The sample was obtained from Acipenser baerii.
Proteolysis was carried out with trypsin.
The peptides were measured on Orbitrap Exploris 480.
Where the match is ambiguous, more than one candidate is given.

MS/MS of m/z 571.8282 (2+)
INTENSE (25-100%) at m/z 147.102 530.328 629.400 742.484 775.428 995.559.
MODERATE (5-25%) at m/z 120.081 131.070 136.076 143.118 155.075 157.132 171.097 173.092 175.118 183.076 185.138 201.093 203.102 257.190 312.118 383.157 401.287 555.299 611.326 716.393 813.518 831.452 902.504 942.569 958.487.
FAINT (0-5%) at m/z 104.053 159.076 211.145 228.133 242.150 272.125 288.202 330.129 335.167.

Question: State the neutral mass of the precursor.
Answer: Evaluating 2 × (m/z − 1.00728) gives 1141.642 Da.

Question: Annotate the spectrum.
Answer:
| m/z | ion |
|---|---|
| 175.12 | y1 |
| 288.20 | y2 |
| 401.29 | y3 |
| 530.33 | y4 |
| 629.40 | y5 |
| 742.48 | y6 |
| 813.52 | y7 |
| 942.57 | y8 |
| 330.13 | b3 |
| 183.08 | b2-18 |
| 312.12 | b3-18 |
| 383.16 | b4-18 |
| 173.09 | a2 |
| 272.13 | internal AEA |

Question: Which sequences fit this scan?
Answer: {"EAEALVELLR": 0.90}

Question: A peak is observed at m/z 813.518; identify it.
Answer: The ion at m/z 813.518 is y7, corresponding to the last 7 residues (ALVELLR), charge 1+.

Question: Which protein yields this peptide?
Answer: Homocysteine S-methyltransferase 1 (EOD39_19184, A0A444UYW9, Acipenser ruthenus), residues 249 to 258; the same sequence is also encoded elsewhere (other genes: 1).